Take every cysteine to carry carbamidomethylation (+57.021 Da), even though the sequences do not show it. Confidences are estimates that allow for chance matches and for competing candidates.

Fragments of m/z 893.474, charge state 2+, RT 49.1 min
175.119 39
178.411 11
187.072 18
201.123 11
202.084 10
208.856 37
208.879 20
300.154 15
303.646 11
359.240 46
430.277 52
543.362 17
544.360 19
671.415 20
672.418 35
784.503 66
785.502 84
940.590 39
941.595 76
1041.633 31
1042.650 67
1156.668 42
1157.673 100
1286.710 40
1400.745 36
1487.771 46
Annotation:
- y1, 175.119
- y3, 359.240
- y4, 430.277
- y5, 543.362
- y6, 671.415
- y7, 784.503
- y9, 940.590
- y10, 1041.633
- y11, 1156.668
- b2, 187.072
- b3, 300.154
Likeliest peptide: GEISNEDTGVLQLAALR
Certainty: confident
Mods: none; Formula: C75H128N22O28; Calculated monoisotopic mass: 1784.9268 Da; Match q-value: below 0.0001; Source protein: D-3-phosphoglycerate dehydrogenase (RAM_08605, A0A9R0U723); Measured neutral mass: 1784.933 Da; Order taken from the database: G1-E2, S4-E6, G9-V10, A15-L16

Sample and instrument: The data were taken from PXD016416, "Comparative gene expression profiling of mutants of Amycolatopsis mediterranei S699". Biological source: Amycolatopsis mediterranei S699. Conditions of this sample: material: cells. Cleavage enzyme: trypsin. The instrument was Q Exactive.